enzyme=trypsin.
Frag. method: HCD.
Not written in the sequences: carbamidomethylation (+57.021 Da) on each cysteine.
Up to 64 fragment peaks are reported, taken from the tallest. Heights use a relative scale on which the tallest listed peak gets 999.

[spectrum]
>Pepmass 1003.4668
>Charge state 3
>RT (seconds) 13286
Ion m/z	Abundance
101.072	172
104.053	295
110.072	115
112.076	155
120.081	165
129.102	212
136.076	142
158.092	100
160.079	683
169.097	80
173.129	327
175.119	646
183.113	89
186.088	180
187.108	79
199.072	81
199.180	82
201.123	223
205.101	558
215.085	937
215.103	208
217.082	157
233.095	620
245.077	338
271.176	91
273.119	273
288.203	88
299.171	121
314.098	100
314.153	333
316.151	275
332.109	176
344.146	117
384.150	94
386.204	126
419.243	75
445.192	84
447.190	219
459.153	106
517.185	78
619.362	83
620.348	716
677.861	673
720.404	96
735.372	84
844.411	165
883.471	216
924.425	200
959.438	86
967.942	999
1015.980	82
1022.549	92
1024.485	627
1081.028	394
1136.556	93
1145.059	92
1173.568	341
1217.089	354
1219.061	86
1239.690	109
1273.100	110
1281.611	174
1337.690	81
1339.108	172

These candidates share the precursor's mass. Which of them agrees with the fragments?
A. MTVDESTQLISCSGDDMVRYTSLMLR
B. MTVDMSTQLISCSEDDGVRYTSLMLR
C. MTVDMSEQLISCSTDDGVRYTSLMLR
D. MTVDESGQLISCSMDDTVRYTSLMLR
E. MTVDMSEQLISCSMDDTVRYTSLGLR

Candidate D: MTVDESGQLISCSMDDTVRYTSLMLR. The counts of b and y ions that match are 12 for A, 10 for B, 10 for C, 22 for D and 6 for E.

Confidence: confident
Fragment assignments:
mz,ion
101.072,immonium Q
104.053,immonium M
136.076,immonium Y
158.092,y1-NH3
173.129,int. TV-CO
175.119,y1
183.113,int. TV-H2O
186.088,int. GQ
187.108,int. VD-CO
199.072,int. ES-H2O
201.123,int. TV
205.101,a2
215.085,b2-H2O
215.103,int. VD
217.082,int. ES
233.095,b2
245.077,int. DE
271.176,y2-NH3
273.119,int. SGQ
288.203,y2
299.171,int. GQL
314.098,int. DES-H2O
314.153,b3-H2O
316.151,int. TVD
332.109,int. DES
344.146,int. VDE
386.204,int. SGQL
419.243,y3
445.192,int. TVDE
447.190,b4
619.362,y5
620.348,y10 2+
677.861,y11 2+
720.404,y6
735.372,y12 2+
844.411,y14 2+
883.471,y7
924.425,y15 2+
959.438,y16-NH3 2+
967.942,y16 2+
1015.980,y17-NH3 2+
1022.549,y8-NH3
1024.485,y17 2+
1081.028,y18 2+
1145.059,y19 2+
1173.568,y20 2+
1217.089,y21 2+
1239.690,y10
1273.100,y22-NH3 2+
1281.611,y22 2+
1337.690,y11-NH3
1339.108,y23 2+